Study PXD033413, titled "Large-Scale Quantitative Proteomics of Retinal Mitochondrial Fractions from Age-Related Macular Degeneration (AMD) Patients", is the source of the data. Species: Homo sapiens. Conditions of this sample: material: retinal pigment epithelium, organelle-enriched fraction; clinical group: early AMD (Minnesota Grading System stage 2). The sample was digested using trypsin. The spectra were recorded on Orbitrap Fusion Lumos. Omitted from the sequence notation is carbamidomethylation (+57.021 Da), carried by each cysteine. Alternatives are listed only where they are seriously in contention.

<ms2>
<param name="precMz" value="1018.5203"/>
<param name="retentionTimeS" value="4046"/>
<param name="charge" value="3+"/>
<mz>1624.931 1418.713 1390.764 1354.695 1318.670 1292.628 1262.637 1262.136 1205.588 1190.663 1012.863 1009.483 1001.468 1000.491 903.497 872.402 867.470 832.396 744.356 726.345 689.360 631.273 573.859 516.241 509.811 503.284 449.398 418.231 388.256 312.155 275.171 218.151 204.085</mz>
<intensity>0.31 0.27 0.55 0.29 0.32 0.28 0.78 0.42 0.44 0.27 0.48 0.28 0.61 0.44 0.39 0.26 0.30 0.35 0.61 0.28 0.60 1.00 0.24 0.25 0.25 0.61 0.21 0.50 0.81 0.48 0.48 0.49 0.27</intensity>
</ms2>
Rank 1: RGLPVGSPPESIISPHHTSEDSELIAEAK 90%
Elemental formula: C132H213N37O46 | Calculated monoisotopic mass: 3052.5465 Da | Mass error: -2.4 ppm | Explained intensity: 37% | Source protein: Utrophin (UTRN, P46939) | Taxon: Homo sapiens | Observed mass: 3052.539 Da | Residues the ladder does not order: R1-I12, I13-S14, P15-H17, T18-E23, A26-E27, A28-K29
Peak annotations:
y2	218.151
y4	418.231
y15++	832.396
precursor-NH3+++	1012.863
b12	1190.663
b23++	1205.588
b24++	1262.136
b24++ isotope	1262.637
y12	1292.628
b25++	1318.670
b14	1390.764
b27++	1418.713